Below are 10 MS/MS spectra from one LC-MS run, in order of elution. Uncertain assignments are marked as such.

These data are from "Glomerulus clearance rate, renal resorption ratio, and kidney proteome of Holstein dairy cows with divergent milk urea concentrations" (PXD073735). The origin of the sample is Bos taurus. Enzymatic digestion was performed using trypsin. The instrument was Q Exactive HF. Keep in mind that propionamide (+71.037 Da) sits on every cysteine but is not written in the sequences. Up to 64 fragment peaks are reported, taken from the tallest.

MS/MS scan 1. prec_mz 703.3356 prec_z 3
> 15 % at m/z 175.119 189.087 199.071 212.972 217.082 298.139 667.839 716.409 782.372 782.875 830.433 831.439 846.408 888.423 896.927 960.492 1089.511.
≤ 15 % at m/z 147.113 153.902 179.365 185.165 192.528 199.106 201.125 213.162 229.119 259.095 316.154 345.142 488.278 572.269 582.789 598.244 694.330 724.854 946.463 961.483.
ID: DTVTQDNGIRP(+15.99)SSLDQM(+15.99)AK [likely]
Ions assigned: y1 = 147.113, y10^2+ = 582.789, y12^2+ = 667.839, y13^2+ = 724.854, y14^2+ = 782.372, y15^2+ = 846.408, y16^2+ = 896.927, y17^2+ = 946.463, b2 = 217.082, b3 = 316.154, b13^2+ = 694.330, y2-NH3 = 201.125, y16-NH3^2+ = 888.423, b2-H2O = 199.071, b3-H2O = 298.139, a2 = 189.087, internal LD = 229.119, internal TQD = 345.142, y14^2+ 13C = 782.875

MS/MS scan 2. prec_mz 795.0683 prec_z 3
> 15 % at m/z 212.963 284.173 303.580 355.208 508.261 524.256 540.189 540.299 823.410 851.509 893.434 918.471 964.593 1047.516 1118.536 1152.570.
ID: AVEHLDDLPGALSELSDLH(+15.99)AHK [possible]
Ions assigned: y2 = 284.173, y3 = 355.208, y4 = 508.261, y7 = 823.410, y10 = 1152.570, b8 = 893.434, b10 = 1047.516, b10^2+ = 524.256, b11 = 1118.536, y8-H2O = 918.471

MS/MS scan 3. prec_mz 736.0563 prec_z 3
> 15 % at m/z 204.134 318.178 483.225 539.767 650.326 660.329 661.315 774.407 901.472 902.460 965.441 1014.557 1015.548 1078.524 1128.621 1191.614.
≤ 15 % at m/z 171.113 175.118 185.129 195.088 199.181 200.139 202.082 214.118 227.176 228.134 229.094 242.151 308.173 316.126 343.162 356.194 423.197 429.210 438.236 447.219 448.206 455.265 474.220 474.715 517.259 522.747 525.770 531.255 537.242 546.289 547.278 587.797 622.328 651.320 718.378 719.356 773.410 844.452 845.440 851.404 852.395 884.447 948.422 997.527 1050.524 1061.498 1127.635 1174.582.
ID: GHLDNISNNLLIGAIN(+0.98)VENGK [likely] or GHLDNISNNLLIGAINVENGK as its M+1 isotope [unlikely]
A deamidated peptide is hard to tell from a heavier isotope of the unmodified one.
Ions assigned for the first candidate: y2 = 204.134, y3 = 318.178, y4 = 447.219, y5 = 546.289, y6 = 661.315, y7 = 774.407, y8 = 845.440, y9 = 902.460, y10 = 1015.548, y11 = 1128.621, b2 = 195.088, b3 = 308.173, b4 = 423.197, b5 = 537.242, b6 = 650.326, b8 = 851.404, b9 = 965.441, b9^2+ = 483.225, b10 = 1078.524, b10^2+ = 539.767, b11 = 1191.614, b15^2+ = 773.410, y4-H2O = 429.210, y9-H2O = 884.447, y10-H2O = 997.527, b7-H2O = 719.356, b9-NH3 = 948.422, b9-H2O^2+ = 474.220, b9-NH3^2+ = 474.715, b10-NH3 = 1061.498, b10-NH3^2+ = 531.255, b11-NH3 = 1174.582, b11-NH3^2+ = 587.797, a6 = 622.328, internal IG = 171.113, internal AI = 185.129, internal LL-CO = 199.181, internal NI-CO = 200.139, internal SN = 202.082, internal LL = 227.176, internal NI = 228.134, internal NN = 229.094, internal IGA = 242.151, internal SNN = 316.126, internal LDN = 343.162, internal NNLL = 455.265

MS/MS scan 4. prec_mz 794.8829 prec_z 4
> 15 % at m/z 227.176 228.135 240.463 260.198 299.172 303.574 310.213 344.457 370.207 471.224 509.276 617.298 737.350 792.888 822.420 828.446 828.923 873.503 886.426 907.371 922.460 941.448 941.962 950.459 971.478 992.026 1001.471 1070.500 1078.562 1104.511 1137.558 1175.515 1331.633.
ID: YPGWLSPEACVQAVQAAVQYPYDM(+15.99)GSKK as its M+3 isotope [probable]
PTMs: oxidation on M24
Backbone bonds with an ion: 9 of 27
Stretches of unproven order: Y1-L5, S6-A9, A13-Q15, V18-Q19, P21-K28
Ions assigned: y8 = 941.448, y8^2+ = 471.224, y9 = 1104.511, y11 = 1331.633, y13^2+ = 737.350, y16^2+ = 886.426, y17^2+ = 950.459, b5 = 617.298, b9 = 1001.471, b10 = 1175.515, y14-NH3^2+ = 792.888, y17-NH3^2+ = 941.962, internal VQA = 299.172, internal AVQA = 370.207

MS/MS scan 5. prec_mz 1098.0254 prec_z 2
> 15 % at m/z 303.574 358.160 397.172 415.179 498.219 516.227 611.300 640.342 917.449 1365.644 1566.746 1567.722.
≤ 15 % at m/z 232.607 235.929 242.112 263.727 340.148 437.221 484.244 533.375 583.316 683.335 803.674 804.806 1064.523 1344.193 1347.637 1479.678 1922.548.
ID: (+27.99)-DITGTLSNPGFFNYGVEAHK [probable]
PTMs: formylation on the N-terminus
Backbone bonds with an ion: 11 of 19
Stretches of unproven order: D1-T3, P9-F11, N13-Y14, E17-K20
Ions assigned: y4 = 484.244, y5 = 583.316, y6 = 640.342, y8 = 917.449, y9 = 1064.523, y12 = 1365.644, y12^2+ = 683.335, y13 = 1479.678, y14 = 1566.746, b3 = 358.160, b4 = 415.179, b5 = 516.227, y12-H2O = 1347.637, b3-H2O = 340.148, b4-H2O = 397.172, b5-H2O = 498.219, b6-H2O = 611.300

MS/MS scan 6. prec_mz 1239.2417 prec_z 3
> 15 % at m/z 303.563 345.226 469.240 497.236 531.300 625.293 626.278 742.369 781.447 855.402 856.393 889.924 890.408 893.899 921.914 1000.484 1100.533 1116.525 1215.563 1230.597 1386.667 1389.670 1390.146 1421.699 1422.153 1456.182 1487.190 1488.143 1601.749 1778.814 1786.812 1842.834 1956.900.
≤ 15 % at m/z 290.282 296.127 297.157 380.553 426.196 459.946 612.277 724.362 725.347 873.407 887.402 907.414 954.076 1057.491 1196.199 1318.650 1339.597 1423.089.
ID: IGGTNAEVMPAQWEFQ(+0.98)IGPCEGIDM(+15.99)GDHLWVAR [unlikely] or IGGTNAEVMPAQWEFQIGPCEGIDM(+15.99)GDHLWVAR as its M+1 isotope [unlikely] or IGGTNAEVMPAQ(+0.98)WEFQIGPCEGIDM(+15.99)GDHLWVAR [unlikely]
Ions assigned for the first candidate: y3 = 345.226, y4 = 531.300, y6 = 781.447, y9 = 1100.533, y10 = 1215.563, y16 = 1842.834, y16^2+ = 921.914, y19^2+ = 1116.525, y24^2+ = 1422.153, y27^2+ = 1601.749, b8 = 742.369, b9 = 873.407, y16-CH4SO^2+ = 889.924, y24-CH4SO^2+ = 1390.146, b5-NH3 = 426.196, b6-NH3 = 497.236, b7-H2O = 625.293, b7-NH3 = 626.278, b8-H2O = 724.362, b8-NH3 = 725.347, b9-H2O = 855.402, b9-NH3 = 856.393, internal PAQ = 297.157, internal PAQWE = 612.277

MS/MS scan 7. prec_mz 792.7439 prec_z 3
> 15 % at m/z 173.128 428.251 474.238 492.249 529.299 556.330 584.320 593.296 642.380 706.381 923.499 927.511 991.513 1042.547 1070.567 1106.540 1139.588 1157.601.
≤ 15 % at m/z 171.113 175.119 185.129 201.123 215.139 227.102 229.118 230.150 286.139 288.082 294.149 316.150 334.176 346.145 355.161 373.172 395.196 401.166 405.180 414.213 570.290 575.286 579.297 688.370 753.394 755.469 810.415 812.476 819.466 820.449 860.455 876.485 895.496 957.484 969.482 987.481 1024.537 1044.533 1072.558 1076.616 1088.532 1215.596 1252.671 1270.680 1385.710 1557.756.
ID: GIYLHPELFSIDN(+0.98)GLLTPTM(+15.99)K [confident]
PTMs: deamidation on N13 and oxidation on M20
Backbone bonds with an ion: 16 of 20
Stretches of unproven order: G1-I2, L4-H5, P6-E7, M20-K21
Ions assigned: y2 = 294.149, y3 = 395.196, y4 = 492.249, y5 = 593.296, y6 = 706.381, y7 = 819.466, y8 = 876.485, y9 = 991.513, y10 = 1106.540, b2 = 171.113, b3 = 334.176, b5 = 584.320, b7 = 810.415, b8 = 923.499, b9 = 1070.567, b10 = 1157.601, b11 = 1270.680, b12 = 1385.710, b14 = 1557.756, y2-CH4SO = 230.150, y4-CH4SO = 428.251, y4-H2O = 474.238, y5-CH4SO = 529.299, y5-H2O = 575.286, y6-CH4SO = 642.380, y6-H2O = 688.370, y7-CH4SO = 755.469, y9-CH4SO = 927.511, y10-CH4SO = 1042.547, y10-H2O = 1088.532, b10-H2O = 1139.588, b11-H2O = 1252.671, internal SI-CO = 173.128, internal SI = 201.123, internal LT = 215.139, internal PE = 227.102, internal ID = 229.118, internal N(+0.98)GL = 286.139, internal DN(+0.98)G = 288.082, internal SID = 316.150, internal PTM(+15.99) = 346.145, internal IDN(+0.98)G = 401.166, internal YLH = 414.213

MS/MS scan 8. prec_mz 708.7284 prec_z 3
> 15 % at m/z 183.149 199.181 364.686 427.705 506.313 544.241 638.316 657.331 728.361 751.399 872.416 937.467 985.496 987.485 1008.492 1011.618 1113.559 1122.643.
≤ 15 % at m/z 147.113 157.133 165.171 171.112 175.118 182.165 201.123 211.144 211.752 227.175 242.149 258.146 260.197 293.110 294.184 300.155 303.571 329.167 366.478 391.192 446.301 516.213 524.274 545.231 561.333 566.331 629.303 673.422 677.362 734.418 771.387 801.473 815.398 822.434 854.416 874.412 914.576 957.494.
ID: M(+15.99)VSD(-18.01)LIASGIQPLQNLSVLK [possible] or M(+15.99)VS(-18.01)DLIASGIQPLQNLSVLK [unlikely]
The fragments leave the site open.
Ions assigned for the first candidate: y1 = 147.113, y2 = 260.197, y4 = 446.301, y6 = 673.422, y7 = 801.473, y8 = 914.576, y9 = 1011.618, y9^2+ = 506.313, y14^2+ = 734.418, b5 = 544.241, b6 = 657.331, b7 = 728.361, b8 = 815.398, b9 = 872.416, b10 = 985.496, b11 = 1113.559, y10-NH3 = 1122.643, y10-H2O^2+ = 561.333, b8-CH4SO = 751.399, b9-H2O = 854.416, internal GI = 171.112, internal PL-CO = 183.149, internal LI-CO = 199.181, internal LS = 201.123, internal PL = 211.144, internal LI = 227.175, internal IQ = 242.149, internal SGI = 258.146, internal PLQNL = 566.331

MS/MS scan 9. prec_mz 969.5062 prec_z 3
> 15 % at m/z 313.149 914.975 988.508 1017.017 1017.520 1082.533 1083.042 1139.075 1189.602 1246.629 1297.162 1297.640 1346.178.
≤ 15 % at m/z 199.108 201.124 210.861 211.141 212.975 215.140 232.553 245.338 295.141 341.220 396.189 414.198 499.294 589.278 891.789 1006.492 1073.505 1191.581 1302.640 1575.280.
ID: TLPTNTLMGFGAFAALTTFWYATRPR as its M+2 isotope [probable]
PTMs: none
Backbone bonds with an ion: 9 of 25
Stretches of unproven order: T1-L2, G11-R26
Ions assigned: y16^2+ = 914.975, y17^2+ = 988.508, y18^2+ = 1017.017, y19^2+ = 1082.533, y20^2+ = 1139.075, y21^2+ = 1189.602, y22^2+ = 1246.629, y23^2+ = 1297.162, b2 = 215.140, internal PTN-H2O = 295.141, internal PTN = 313.149, internal PTNT = 414.198, y18^2+ 13C = 1017.520, y19^2+ 13C = 1083.042

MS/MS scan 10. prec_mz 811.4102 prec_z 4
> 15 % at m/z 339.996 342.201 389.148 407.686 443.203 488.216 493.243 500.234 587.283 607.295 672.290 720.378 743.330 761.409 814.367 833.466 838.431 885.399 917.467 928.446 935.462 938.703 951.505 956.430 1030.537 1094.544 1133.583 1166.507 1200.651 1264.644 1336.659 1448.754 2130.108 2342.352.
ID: RLDDGDAAAAPLQDAELALAGINM(+15.99)LLNNGFR as its M+1 isotope [likely] or RLDDGDAAAAPLQ(+0.98)DAELALAGINM(+15.99)LLNNGFR [unlikely]
A deamidated peptide is hard to tell from a heavier isotope of the unmodified one.
Ions assigned for the first candidate: y4 = 493.243, y5 = 607.295, y6 = 720.378, y7 = 833.466, y9 = 1094.544, y11 = 1264.644, y13 = 1448.754, b6 = 672.290, b7 = 743.330, b8 = 814.367, b8^2+ = 407.686, b9 = 885.399, b9^2+ = 443.203, b10 = 956.430, y9-CH4SO = 1030.537, y11-CH4SO = 1200.651, b22-H2O = 2130.108, a10 = 928.446